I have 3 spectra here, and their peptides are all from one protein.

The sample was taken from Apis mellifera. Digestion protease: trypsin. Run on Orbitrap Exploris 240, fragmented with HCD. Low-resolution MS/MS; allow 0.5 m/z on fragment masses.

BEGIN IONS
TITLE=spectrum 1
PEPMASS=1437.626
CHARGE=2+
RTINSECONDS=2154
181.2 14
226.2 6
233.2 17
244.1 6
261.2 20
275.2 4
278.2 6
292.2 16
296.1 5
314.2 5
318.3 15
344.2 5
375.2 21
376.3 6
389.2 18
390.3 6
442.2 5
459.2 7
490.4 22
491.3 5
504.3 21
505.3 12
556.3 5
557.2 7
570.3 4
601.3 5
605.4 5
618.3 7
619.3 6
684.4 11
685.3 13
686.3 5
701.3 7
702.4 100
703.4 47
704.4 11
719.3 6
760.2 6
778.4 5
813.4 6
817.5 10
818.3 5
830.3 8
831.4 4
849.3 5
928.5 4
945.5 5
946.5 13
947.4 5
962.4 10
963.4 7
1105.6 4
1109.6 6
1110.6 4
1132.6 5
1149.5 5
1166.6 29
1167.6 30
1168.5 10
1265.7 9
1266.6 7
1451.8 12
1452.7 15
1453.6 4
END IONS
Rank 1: YQPYNENTGADGIWVGYEDPDTAGNK, 0.99
Assigned peaks:
244.1 y(2)-17
261.2 y(2)
275.2 b(2)-17
292.2 b(2)
318.3 y(3)
389.2 y(4) or b(3)
490.4 y(5)
491.3 y(5) M+1
605.4 y(6)
684.4 y(7)-18
685.3 y(7)-17
686.3 y(7)-17 M+1
702.4 y(7)
703.4 y(7) M+1
778.4 b(6)-17
817.5 y(8)
818.3 y(8) M+1
928.5 y(9)-18
946.5 y(9)
947.4 y(9) M+1
1109.6 y(10)
1149.5 y(11)-17
1166.6 y(11)
1265.7 y(12)
1266.6 y(12) M+1
1451.8 y(13)

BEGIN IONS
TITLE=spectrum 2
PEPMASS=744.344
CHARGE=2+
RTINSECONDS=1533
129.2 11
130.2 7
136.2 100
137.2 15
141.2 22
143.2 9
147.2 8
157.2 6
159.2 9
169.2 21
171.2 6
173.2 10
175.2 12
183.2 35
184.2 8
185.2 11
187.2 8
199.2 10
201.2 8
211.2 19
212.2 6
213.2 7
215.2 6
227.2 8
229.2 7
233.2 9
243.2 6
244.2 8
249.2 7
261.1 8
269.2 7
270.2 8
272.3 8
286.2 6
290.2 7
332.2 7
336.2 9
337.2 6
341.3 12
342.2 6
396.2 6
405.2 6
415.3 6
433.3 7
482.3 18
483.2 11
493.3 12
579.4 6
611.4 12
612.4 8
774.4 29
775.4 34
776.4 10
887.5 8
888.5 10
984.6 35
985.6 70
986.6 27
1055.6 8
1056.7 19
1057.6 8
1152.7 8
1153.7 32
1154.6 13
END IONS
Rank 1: GDYPAPIYESYGR, 0.99
Assigned peaks:
136.2 imm. Y
157.2 y(1)-18
173.2 b(2)
175.2 y(1)
215.2 y(2)-17
336.2 b(3)
405.2 a(4)
415.3 b(4)-18
433.3 b(4)
482.3 y(4)
611.4 y(5)
774.4 y(6)
887.5 y(7)
984.6 y(8)
1055.6 y(9)
1152.7 y(10)

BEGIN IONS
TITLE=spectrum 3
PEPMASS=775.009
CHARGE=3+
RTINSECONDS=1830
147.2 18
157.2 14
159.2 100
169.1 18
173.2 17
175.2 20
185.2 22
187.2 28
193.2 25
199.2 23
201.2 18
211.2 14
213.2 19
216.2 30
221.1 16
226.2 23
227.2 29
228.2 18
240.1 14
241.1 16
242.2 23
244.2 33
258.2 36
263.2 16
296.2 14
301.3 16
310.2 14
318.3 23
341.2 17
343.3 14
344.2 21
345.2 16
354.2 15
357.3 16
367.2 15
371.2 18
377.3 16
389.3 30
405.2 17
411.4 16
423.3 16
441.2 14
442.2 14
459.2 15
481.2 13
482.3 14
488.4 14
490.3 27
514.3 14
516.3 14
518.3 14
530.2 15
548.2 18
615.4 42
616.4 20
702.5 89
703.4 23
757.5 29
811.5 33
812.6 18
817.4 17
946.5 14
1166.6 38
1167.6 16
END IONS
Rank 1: NENTGADGIWVGYEDPDTAGNK, 0.99
Assigned peaks:
147.2 y(1)
159.2 imm. W
216.2 a(2)
226.2 b(2)-18
227.2 b(2)-17
244.2 b(2)
301.3 y(3)-17
318.3 y(3)
341.2 b(3)-17
389.3 y(4)
441.2 b(4)-18
442.2 b(4)-17
459.2 b(4)
490.3 y(5)
516.3 b(5)
702.5 y(7)
703.4 y(7) M+1
811.5 y(15)^2+ or b(15)^2+
817.4 y(8)
946.5 y(9)
1166.6 y(11)
1167.6 y(11) M+1

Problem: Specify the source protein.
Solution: Chitinase-like protein EN03 isoform X1 (LOC413324, A0A7M7IRR6).

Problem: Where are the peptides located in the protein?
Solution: GDYPAPIYESYGR (262-274), YQPYNENTGADGIWVGYEDPDTAGNK (378-403), NENTGADGIWVGYEDPDTAGNK (382-403).

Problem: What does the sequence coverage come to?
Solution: Covered: 39 of 444 residues = 9%.